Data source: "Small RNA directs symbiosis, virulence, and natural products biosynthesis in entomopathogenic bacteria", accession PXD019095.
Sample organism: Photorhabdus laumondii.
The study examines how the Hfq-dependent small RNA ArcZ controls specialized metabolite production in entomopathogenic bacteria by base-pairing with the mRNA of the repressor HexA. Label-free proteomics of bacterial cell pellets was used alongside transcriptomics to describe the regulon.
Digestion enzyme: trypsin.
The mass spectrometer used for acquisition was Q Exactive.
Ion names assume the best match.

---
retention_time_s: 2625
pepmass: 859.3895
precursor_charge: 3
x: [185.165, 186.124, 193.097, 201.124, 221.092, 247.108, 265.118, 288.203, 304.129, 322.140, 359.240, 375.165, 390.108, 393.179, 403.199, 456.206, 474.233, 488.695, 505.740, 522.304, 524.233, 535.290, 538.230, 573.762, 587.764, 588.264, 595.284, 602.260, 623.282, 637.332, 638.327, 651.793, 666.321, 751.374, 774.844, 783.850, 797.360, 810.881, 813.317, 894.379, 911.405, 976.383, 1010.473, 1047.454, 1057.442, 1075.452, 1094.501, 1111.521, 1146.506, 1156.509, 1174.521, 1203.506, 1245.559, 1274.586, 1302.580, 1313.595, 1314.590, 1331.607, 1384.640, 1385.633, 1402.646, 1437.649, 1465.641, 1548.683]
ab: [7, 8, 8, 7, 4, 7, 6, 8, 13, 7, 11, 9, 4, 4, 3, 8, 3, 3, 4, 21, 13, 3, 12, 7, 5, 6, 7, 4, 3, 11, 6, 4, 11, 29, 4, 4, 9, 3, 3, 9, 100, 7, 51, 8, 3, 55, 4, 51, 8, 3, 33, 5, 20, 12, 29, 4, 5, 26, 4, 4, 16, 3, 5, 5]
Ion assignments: 288.203: y2 +IR; 359.240: y3 +A; 522.304: y4 +Y; 637.332: y5 +D; 751.374: y6 +N; 911.405: y7 +C(cam); 456.206: y7++; 1010.473: y8 +V; 505.740: y8++; 1111.521: y9 +T; 1274.586: y10 +Y; 1331.607: y11 +G; 1402.646: y12 +A; 201.124: b2 +VT; 595.284: b5 +QEH; 666.321: b6 +A; 797.360: b7 +M; 1075.452: b9 +DY; 538.230: b9++; 1174.521: b10 +V; 587.764: b10++; 1245.559: b11 +A; 623.282: b11++; 1302.580: b12 +G; 651.793: b12++; 1465.641: b13 +Y; 783.850: b14++ +T; 1094.501: y9-NH3; 1313.595: y11-H2O; 1314.590: y11-NH3; 1384.640: y12-H2O; 894.379: b8-H2O; 1057.442: b9-H2O; 1156.509: b10-H2O; 1548.683: b14-H2O; 774.844: b14-H2O++; 638.327: a6; 1047.454: a9; 1437.649: a13; 193.097: GY-CO internal; 221.092: GY internal; 247.108: YT-H2O internal; 265.118: YT internal; 304.129: GYT-H2O internal; 322.140: GYT internal; 390.108: C(cam)ND internal; 393.179: AGYT internal; 588.264: b10++ isotope; 1385.633: y12-H2O isotope
Possible peptides:
1. VTQEHAMDYVAGYTVC(cam)NDYAIR (confidence 0.99)
Mods: carbamidomethylation on C16 | Elemental formula: C111H166N30O37S2 | Theoretical neutral mass: 2575.1472 Da | Precursor mass error: -0.2 ppm | Backbone bonds with an ion: 16 of 21 | Taxon: Photorhabdus laumondii